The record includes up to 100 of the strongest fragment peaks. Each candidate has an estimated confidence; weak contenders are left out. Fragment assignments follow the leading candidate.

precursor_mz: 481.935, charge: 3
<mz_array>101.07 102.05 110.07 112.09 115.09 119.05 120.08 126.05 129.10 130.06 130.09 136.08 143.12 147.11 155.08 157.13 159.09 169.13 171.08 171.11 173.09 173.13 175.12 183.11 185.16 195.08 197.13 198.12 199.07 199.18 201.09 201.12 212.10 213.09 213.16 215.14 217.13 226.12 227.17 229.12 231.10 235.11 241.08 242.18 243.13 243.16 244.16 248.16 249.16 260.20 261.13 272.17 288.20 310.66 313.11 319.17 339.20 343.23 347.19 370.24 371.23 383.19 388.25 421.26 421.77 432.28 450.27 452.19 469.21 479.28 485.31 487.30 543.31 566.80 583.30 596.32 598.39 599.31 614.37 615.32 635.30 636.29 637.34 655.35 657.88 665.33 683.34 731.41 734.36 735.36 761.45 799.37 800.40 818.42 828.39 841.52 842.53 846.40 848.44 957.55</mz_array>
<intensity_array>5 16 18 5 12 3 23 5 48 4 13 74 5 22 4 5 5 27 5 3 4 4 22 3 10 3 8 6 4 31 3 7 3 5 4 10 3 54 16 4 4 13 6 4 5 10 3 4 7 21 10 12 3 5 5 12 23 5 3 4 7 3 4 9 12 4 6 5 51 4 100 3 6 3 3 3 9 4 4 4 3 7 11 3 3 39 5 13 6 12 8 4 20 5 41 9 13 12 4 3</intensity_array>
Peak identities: 101.07 (imm. Q), 102.05 (a1), 112.09 (imm. R-NH3), 129.10 (y1-H2O), 130.09 (y1-NH3), 136.08 (imm. Y), 147.11 (y1), 169.13 (internal-PV-CO), 197.13 (internal-PV), 198.12 (internal-PQ-CO), 199.07 (b2-H2O), 226.12 (internal-PQ), 235.11 (b4-H2O++), 242.18 (y2-H2O), 243.16 (y4++), 260.20 (y2), 313.11 (b3-H2O), 339.20 (internal-IPQ), 370.24 (y3-H2O), 371.23 (y3-NH3), 388.25 (y3), 469.21 (b4-H2O), 485.31 (y4), 598.39 (y5), 655.35 (a6), 657.88 (y11++), 665.33 (b6-H2O), 683.34 (b6), 761.45 (y6), 818.42 (a7), 828.39 (b7-H2O), 846.40 (b7)
ID: ESNRPVYIPQIK (99%)
Molecular formula: C65H106N18O19 | Calculated monoisotopic mass: 1442.7882 Da | Backbone bonds with an ion: 7 of 11 | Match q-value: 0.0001

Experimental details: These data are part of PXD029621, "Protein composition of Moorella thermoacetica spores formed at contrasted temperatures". The sample was sourced from Moorella thermoacetica ATCC 39073. Experimental condition: strain: ATCC 39073; material: spores; treatment: sporulation at 55 °C; medium: meat liver agar; extract: total spore protein extract. Cleavage enzyme: trypsin. Setup: Exactive Plus, HCD.